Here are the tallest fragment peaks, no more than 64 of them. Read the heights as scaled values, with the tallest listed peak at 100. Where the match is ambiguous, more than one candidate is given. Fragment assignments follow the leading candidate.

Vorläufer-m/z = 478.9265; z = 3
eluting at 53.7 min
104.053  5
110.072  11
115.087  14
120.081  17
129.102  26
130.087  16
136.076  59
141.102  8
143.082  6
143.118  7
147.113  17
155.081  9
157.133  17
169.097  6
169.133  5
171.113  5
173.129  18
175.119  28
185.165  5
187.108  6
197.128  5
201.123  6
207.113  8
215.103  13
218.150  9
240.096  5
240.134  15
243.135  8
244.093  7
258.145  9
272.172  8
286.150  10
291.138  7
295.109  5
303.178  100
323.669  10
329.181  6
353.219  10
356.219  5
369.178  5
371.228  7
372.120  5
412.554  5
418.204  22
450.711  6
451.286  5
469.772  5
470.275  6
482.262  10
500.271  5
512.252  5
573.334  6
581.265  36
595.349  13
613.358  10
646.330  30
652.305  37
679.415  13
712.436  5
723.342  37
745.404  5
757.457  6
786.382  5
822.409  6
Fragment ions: y1 at 175.12, y2 at 303.18, y3 at 418.20, y4 at 581.27, y4++ at 291.14, y5 at 652.31, y6 at 723.34, y7 at 822.41, b2 at 258.15, b4 at 500.27, b5 at 613.36, y2-NH3 at 286.15, b2-H2O at 240.13, b3-H2O at 369.18, b4-H2O at 482.26, b5-H2O at 595.35, int(AA-CO) at 115.09, int(AA) at 143.08, int(VA-CO) at 143.12, int(VA) at 171.11, int(EL) at 243.14, int(DQ) at 244.09, int(KEL-H2O) at 353.22, int(ELL) at 356.22, int(KEL) at 371.23, immonium Y at 136.08
Candidate peptides: {"EKELLVAAYDQR": "99%"}
Calculated monoisotopic mass: 1433.7514 Da; Precursor mass error: +4.3 ppm; Bond coverage: 9 of 11; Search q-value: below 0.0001; Protein: Uncharacterized protein (CHLRE_02g091900v5, A0A2K3E1D8); Position in protein: 711-722; Species: Chlamydomonas reinhardtii; Measured neutral mass: 1433.758 Da; Stretches of unproven order: E1-K2, E3-L4

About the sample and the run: The biological material was derived from Chlamydomonas reinhardtii. Conditions of this sample: strain: 21gr (CC-1690, mt+); genotype: wild type; material: cilia. The peptides result from digestion with trypsin. Instrument and fragmentation method: Q Exactive HF, HCD.